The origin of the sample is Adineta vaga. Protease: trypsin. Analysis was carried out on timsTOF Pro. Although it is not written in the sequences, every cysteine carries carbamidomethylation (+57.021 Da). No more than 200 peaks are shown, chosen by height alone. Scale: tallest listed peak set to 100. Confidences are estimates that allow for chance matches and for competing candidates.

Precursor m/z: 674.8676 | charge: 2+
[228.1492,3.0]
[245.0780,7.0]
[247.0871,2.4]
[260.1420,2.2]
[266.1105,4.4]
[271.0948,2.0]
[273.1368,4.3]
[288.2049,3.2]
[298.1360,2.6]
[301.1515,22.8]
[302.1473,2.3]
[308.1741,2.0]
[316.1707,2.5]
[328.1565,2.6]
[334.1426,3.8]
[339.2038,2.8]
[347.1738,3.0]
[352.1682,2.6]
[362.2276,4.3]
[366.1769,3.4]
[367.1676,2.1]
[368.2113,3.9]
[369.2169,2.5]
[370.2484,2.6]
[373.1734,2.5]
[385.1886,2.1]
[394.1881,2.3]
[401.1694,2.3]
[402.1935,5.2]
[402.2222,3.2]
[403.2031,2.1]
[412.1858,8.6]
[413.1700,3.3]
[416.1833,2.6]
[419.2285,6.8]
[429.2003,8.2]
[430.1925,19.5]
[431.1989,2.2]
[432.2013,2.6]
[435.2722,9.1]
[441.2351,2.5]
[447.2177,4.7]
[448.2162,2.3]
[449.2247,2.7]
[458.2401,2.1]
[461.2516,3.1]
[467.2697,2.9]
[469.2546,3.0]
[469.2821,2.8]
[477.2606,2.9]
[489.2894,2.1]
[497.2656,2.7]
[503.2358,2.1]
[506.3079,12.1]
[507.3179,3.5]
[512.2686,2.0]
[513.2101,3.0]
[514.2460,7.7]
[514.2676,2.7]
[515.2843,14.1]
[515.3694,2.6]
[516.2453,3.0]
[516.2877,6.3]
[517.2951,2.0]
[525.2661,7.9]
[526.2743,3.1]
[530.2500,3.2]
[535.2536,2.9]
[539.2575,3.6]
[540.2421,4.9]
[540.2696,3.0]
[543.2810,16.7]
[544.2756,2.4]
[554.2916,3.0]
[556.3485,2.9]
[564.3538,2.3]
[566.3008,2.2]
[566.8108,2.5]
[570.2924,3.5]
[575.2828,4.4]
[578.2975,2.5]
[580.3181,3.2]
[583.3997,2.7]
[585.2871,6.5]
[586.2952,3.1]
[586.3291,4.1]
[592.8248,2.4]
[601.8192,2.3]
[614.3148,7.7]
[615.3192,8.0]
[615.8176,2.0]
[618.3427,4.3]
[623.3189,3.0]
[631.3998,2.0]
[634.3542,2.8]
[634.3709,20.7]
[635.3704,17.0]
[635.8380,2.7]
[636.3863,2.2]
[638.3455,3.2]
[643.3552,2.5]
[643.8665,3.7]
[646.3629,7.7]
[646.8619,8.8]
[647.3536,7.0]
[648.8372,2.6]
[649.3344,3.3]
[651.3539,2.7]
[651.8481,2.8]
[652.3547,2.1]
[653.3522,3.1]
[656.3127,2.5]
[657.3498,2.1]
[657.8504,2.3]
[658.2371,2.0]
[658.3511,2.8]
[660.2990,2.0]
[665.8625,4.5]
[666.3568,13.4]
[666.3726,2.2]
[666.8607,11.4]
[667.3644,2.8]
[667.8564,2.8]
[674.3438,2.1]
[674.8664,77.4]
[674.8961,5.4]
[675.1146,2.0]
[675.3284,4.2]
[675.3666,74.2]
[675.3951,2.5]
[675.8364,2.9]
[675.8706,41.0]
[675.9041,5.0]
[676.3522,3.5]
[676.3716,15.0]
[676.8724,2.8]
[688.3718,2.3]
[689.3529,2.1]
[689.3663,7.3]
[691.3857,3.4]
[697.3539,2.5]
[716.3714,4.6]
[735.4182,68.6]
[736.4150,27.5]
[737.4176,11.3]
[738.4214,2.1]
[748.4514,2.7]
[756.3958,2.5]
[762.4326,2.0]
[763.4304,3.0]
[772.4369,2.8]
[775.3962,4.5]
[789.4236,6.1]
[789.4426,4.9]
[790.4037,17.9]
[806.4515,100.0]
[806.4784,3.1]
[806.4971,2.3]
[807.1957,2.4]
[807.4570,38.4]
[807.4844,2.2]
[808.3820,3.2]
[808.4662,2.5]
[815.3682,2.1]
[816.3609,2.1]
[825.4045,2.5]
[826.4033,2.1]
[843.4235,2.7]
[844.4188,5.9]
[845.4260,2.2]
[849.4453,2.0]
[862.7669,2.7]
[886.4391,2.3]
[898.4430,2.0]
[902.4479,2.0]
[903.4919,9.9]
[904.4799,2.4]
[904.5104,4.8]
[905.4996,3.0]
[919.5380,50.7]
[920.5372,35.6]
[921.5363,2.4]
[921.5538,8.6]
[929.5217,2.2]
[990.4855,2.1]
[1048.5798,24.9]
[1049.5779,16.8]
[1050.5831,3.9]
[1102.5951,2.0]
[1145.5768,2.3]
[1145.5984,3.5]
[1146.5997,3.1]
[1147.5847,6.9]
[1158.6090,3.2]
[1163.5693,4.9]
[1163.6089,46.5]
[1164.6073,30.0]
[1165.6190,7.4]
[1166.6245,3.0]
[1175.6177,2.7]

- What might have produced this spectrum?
  GKDELATQAFIR
Estimated probability: 99%
Competing matches: none close

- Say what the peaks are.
  288.2049: y2
435.2722: y3
506.3079: y4
634.3709: y5
735.4182: y6
368.2113: y6++
806.4515: y7
919.5380: y8
1048.5798: y9
1163.6089: y10
646.3629: y11++
301.1515: b3
430.1925: b4
543.2810: b5
614.3148: b6
843.4235: b8
489.2894: y4-NH3
789.4236: y7-NH3
1145.5984: y10-H2O
412.1858: b4-H2O
413.1700: b4-NH3
525.2661: b5-H2O
697.3539: b7-H2O
825.4045: b8-H2O
449.2247: b9-NH3++
515.2843: a5
665.8625: prec-H2O++
666.3568: prec-NH3++
674.8664: prec++
245.0780: int DE
347.1738: int QAF
373.1734: int KDE
429.2003: int DELA
431.1989: b4 isotope
516.2877: a5 isotope
517.2951: a5 2nd isotope
526.2743: b5-H2O isotope
635.3704: y5 isotope
646.8619: y11++ isotope
666.8607: prec-NH3++ isotope
667.3644: prec-NH3++ 2nd isotope
736.4150: y6 isotope
737.4176: y6 2nd isotope
738.4214: y6 3rd isotope
826.4033: b8-H2O isotope
920.5372: y8 isotope
921.5363: y8 2nd isotope
1049.5779: y9 isotope
1050.5831: y9 2nd isotope
1146.5997: y10-H2O isotope
1164.6073: y10 isotope
1165.6190: y10 2nd isotope
1166.6245: y10 3rd isotope